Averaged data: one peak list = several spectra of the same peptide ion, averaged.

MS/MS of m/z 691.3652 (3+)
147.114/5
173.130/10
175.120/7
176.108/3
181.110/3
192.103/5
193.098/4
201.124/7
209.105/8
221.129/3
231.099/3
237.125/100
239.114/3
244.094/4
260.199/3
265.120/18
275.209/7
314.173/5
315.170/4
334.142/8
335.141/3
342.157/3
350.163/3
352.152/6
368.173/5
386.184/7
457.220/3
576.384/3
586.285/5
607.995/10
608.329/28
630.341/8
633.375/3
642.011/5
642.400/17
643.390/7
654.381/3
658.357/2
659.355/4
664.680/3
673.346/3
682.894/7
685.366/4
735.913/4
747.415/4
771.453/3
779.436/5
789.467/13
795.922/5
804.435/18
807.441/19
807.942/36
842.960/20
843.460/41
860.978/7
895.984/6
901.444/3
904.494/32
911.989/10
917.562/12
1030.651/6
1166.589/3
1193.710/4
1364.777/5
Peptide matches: {"TYSINEGNYIKFPNGVKK": "almost certain, 99%"}
Modifications: none
Elemental formula: C95H146N24O28
Calculated monoisotopic mass: 2071.0738 Da
Protein match: Fructose-1,6-bisphosphatase class 1 (fbp, P0A993)
Position in protein: 202-219
Species: Escherichia coli
Residues whose order the peaks leave open: T1-Y2, P13-V16
Identified fragments:
147.114/5 (y1)
173.130/10 (internal-SI-CO)
175.120/7 (?)
176.108/3 (?)
181.110/3 (?)
192.103/5 (?)
193.098/4 (?)
201.124/7 (internal-SI)
209.105/8 (?)
221.129/3 (?)
231.099/3 (?)
237.125/100 (a2)
239.114/3 (?)
244.094/4 (internal-NE)
260.199/3 (?)
265.120/18 (b2)
275.209/7 (y2)
314.173/5 (?)
315.170/4 (internal-SIN)
334.142/8 (b3-H2O)
335.141/3 (internal-GNY)
342.157/3 (?)
350.163/3 (?)
352.152/6 (b3)
368.173/5 (?)
386.184/7 (?)
457.220/3 (?)
576.384/3 (?)
586.285/5 (?)
607.995/10 (?)
608.329/28 (?)
630.341/8 (?)
633.375/3 (?)
642.011/5 (?)
642.400/17 (y6)
643.390/7 (?)
654.381/3 (y11(2+))
658.357/2 (?)
659.355/4 (?)
664.680/3 (?)
673.346/3 (?)
682.894/7 (y12(2+))
685.366/4 (parent-H2O(3+))
735.913/4 (?)
747.415/4 (y13(2+))
771.453/3 (?)
779.436/5 (?)
789.467/13 (y7)
795.922/5 (y14-NH3(2+))
804.435/18 (y14(2+))
807.441/19 (?)
807.942/36 (?)
842.960/20 (?)
843.460/41 (?)
860.978/7 (y15(2+))
895.984/6 (y16-NH3(2+))
901.444/3 (?)
904.494/32 (y16(2+))
911.989/10 (?)
917.562/12 (y8)
1030.651/6 (y9)
1166.589/3 (?)
1193.710/4 (y10)
1364.777/5 (y12)

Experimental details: In terms of species, the sample is from Escherichia coli. Ions fragmented via HCD.